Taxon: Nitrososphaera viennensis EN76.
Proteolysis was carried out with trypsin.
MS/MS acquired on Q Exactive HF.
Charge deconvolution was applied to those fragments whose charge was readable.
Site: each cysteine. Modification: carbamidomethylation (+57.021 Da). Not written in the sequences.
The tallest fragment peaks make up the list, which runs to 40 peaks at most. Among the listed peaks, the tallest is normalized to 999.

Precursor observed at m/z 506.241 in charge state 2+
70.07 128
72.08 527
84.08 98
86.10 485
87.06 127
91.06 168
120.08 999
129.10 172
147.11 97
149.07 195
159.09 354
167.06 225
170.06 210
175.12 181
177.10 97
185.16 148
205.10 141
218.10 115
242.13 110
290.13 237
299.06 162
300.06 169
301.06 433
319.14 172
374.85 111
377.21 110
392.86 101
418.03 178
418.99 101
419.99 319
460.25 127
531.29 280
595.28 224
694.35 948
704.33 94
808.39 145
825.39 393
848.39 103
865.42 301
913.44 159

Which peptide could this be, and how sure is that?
{"WMYAGVER": 0.99}

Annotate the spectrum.
immonium V (72.08); immonium W (159.09); y_1 (175.12); a_2 (290.13); y_4 (460.25); y_5 (531.29); y_6 (694.35); y_7 (825.39)